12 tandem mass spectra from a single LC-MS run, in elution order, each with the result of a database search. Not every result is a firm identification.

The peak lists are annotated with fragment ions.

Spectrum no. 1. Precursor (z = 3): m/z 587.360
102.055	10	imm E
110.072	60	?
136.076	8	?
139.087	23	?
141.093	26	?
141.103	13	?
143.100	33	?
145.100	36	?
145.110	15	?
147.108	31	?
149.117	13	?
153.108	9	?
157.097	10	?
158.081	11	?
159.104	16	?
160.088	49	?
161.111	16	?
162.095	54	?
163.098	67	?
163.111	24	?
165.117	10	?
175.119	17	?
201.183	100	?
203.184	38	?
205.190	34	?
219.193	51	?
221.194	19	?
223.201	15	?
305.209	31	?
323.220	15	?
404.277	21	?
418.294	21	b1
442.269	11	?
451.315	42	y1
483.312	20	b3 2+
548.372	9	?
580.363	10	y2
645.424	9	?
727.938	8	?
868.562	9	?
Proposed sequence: [iTRAQ8plex]-LK[iTRAQ8plex]DDVEK[iTRAQ8plex] as its M+1 isotope (prob. 0.40); or [iTRAQ8plex]-IK[iTRAQ8plex]DVDEK[iTRAQ8plex] as its M+1 isotope (prob. 0.10); or none of these (prob. 0.50)
More than one sequence is compatible with the scan.

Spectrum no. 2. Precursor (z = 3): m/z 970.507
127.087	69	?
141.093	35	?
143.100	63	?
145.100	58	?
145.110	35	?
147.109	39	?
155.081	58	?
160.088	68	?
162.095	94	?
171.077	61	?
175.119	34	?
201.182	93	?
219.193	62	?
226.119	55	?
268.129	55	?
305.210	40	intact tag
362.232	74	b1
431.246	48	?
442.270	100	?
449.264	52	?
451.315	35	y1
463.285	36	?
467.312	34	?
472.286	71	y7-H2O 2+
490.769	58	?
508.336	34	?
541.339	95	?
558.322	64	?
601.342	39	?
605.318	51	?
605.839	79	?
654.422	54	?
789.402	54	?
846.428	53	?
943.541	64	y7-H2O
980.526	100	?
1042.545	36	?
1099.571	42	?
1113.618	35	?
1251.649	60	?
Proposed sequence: [iTRAQ8plex]-GPSGAPGADGPQGPPGGIGN[Deamidated]PGAVGEK[iTRAQ8plex] as its M+2 isotope (prob. 0.20); or [iTRAQ8plex]-GPSGAPGADGPQGPPGGIGNPGAVGEK[iTRAQ8plex] as its M+3 isotope (prob. 0.15); or [iTRAQ8plex]-GPSGAPGADGPQ[Deamidated]GPPGGIGNPGAVGEK[iTRAQ8plex] as its M+2 isotope (prob. 0.10); or [iTRAQ8plex]-HC[Carbamidomethyl]VEGRLAFAPVVM[Oxidation]RLSC[Carbamidomethyl]GSSPR as its M+3 isotope (prob. 0.10); or none of these (prob. 0.45)

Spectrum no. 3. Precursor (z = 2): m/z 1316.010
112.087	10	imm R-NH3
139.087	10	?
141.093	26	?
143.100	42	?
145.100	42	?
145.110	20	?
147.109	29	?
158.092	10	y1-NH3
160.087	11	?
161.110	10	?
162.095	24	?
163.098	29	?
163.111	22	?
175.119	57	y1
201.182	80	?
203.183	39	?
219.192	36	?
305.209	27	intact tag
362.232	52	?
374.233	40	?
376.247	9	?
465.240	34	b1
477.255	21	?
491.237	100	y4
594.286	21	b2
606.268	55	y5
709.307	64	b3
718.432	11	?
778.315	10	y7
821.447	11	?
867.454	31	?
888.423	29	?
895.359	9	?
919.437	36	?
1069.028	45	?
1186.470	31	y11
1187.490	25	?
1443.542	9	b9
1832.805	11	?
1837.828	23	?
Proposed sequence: [iTRAQ8plex]-C[Carbamidomethyl]EDGEC[Carbamidomethyl]IC[Carbamidomethyl]DTGYSGDDC[Carbamidomethyl]GVR as its M+2 isotope (prob. 0.90)
Backbone bonds with an ion: 8 of 19 | Residues whose order the peaks leave open: G4-D9, T10-S13, G14-D15, C17-V19

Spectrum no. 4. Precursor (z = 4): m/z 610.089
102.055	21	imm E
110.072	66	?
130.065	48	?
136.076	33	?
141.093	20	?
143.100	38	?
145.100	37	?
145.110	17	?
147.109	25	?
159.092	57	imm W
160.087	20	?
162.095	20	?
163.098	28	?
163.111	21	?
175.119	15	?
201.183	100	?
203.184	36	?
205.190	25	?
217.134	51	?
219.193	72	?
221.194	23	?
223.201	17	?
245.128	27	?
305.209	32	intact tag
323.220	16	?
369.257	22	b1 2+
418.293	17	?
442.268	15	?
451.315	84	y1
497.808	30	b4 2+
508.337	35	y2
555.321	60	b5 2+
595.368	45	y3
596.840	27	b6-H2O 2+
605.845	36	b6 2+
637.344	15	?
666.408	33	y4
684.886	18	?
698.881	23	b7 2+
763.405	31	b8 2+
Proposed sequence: [iTRAQ8plex]-K[iTRAQ8plex]AADDTWEPFASGK[iTRAQ8plex] as its M+2 isotope (prob. 0.99)
Backbone bonds with an ion: 10 of 13 | Residues whose order the peaks leave open: A2-D4, P9-F10

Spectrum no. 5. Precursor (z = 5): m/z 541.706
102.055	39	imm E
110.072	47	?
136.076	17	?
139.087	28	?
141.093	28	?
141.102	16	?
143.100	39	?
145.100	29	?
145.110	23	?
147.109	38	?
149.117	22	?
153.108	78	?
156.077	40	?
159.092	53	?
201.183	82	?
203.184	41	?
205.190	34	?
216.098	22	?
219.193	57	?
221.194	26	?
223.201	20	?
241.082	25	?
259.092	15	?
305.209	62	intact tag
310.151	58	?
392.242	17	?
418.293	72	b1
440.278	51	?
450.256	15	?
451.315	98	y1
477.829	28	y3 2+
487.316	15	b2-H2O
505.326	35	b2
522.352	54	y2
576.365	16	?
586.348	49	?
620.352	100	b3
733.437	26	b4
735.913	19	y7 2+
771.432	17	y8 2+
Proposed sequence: [iTRAQ8plex]-ISDLTTNLAEEEEK[iTRAQ8plex]AK[iTRAQ8plex] as its M+1 isotope (prob. 0.60); or [iTRAQ8plex]-ISDLTTN[Deamidated]LAEEEEK[iTRAQ8plex]AK[iTRAQ8plex] (prob. 0.40)
The 1 Da shift has two readings: isotope or deamidation.

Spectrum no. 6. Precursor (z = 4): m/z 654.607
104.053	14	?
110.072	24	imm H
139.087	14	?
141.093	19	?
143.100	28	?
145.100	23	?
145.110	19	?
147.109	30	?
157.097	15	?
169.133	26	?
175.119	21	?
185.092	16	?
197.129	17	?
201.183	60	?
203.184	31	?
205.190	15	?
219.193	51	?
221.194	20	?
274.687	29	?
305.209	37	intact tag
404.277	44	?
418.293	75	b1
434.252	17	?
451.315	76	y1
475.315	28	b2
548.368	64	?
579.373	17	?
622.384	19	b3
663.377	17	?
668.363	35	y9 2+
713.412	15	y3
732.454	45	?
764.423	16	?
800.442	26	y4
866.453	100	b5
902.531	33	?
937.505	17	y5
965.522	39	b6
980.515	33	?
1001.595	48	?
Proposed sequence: [iTRAQ8plex]-LGFEDVIAEPVTTHSFDK[iTRAQ8plex] as its M+2 isotope (prob. 0.99)
Backbone bonds with an ion: 10 of 17 | Residues whose order the peaks leave open: E4-D5, I7-E9, P10-T13, F16-D17

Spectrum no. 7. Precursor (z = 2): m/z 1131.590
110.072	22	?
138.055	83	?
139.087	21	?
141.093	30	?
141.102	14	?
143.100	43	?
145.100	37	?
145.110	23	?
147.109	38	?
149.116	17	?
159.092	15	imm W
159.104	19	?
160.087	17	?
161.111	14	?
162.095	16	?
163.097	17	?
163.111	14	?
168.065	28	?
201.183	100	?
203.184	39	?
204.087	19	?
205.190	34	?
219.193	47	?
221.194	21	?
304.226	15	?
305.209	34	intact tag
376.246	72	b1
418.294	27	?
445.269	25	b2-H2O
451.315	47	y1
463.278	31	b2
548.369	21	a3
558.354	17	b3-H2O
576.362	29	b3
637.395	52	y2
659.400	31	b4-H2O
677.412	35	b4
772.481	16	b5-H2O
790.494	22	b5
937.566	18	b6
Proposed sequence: [iTRAQ8plex]-ASLTLFC[Carbamidomethyl]PEEGDWK[iTRAQ8plex] as its M+1 isotope (prob. 0.99)
Backbone bonds with an ion: 8 of 13 | Residues whose order the peaks leave open: C7-D12

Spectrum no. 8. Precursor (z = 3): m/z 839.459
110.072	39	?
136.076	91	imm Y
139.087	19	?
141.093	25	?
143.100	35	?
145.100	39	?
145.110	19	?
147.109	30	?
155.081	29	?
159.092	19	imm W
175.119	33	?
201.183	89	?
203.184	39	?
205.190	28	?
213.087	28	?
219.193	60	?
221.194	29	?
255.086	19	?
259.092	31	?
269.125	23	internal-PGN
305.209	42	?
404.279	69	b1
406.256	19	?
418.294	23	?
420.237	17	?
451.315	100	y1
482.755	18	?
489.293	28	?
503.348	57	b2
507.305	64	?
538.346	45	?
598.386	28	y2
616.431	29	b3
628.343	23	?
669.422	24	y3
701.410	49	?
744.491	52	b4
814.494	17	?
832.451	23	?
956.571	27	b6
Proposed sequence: [iTRAQ8plex]-VVIQPDIYPGNC[Carbamidomethyl]WAFK[iTRAQ8plex] as its M+1 isotope (prob. 0.98)
Backbone bonds with an ion: 8 of 15 | Residues whose order the peaks leave open: P5-D6, I7-W13

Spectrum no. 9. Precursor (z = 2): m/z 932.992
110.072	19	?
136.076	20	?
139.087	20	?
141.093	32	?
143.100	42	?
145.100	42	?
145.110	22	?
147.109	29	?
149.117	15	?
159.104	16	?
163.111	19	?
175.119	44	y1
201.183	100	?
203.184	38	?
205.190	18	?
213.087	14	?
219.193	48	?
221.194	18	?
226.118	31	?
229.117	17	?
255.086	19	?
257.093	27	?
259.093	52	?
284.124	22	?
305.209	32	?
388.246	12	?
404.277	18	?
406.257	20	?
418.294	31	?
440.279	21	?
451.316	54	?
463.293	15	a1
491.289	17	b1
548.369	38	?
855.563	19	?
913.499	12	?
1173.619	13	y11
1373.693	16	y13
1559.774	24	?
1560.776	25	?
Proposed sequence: [iTRAQ8plex]-WAEGAESLEVLAER as its M+1 isotope (prob. 0.60); or none of these (prob. 0.40)

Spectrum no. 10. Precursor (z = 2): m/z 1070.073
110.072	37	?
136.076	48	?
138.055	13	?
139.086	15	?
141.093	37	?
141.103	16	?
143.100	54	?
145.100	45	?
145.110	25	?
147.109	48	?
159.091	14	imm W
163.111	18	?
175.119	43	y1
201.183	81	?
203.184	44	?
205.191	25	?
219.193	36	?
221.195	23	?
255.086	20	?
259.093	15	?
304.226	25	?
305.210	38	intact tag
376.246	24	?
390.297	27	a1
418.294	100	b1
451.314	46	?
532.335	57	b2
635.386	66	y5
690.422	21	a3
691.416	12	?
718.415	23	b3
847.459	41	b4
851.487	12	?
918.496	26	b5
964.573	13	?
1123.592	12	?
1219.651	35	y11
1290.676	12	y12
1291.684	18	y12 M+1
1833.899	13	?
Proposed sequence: [iTRAQ8plex]-LNWEAPPGAFDSFLLR as its M+2 isotope (prob. 0.90)
Backbone bonds with an ion: 7 of 15 | Residues whose order the peaks leave open: P6-D11, S12-L15

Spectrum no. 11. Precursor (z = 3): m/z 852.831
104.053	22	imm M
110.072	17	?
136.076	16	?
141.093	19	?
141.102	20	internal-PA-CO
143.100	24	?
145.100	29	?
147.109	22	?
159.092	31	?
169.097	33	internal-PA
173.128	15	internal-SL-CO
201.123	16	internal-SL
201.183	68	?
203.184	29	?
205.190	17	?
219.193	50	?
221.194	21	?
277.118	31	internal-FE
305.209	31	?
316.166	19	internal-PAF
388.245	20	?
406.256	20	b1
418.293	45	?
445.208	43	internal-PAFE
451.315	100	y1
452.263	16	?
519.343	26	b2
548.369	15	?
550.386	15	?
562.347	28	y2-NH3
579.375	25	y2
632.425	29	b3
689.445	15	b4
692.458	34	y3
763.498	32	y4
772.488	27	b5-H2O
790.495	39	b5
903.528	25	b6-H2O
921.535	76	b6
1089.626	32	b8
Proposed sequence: [iTRAQ8plex]-TILGTMPAFEVSLQALQK[iTRAQ8plex] as its M+1 isotope (prob. 0.98)
Backbone bonds with an ion: 11 of 17 | Residues whose order the peaks leave open: P7-A8, F9-Q14

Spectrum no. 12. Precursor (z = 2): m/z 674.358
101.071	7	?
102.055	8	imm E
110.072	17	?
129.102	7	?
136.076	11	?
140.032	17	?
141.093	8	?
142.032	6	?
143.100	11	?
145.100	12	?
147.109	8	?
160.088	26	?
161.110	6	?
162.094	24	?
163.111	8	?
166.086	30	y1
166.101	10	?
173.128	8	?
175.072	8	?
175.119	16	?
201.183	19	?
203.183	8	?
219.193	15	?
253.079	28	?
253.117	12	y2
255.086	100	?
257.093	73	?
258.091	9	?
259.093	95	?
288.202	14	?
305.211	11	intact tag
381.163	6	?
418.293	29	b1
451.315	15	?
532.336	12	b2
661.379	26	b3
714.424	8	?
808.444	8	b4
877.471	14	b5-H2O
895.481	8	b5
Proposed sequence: [iTRAQ8plex]-INEFSISSF (prob. 0.99)
Backbone bonds with an ion: 7 of 8 | Residues whose order the peaks leave open: I6-S7

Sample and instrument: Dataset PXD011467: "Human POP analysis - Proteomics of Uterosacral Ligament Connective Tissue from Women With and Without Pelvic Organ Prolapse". Organism of origin: Homo sapiens. enzyme=trypsin. Instrument for these spectra: Q Exactive.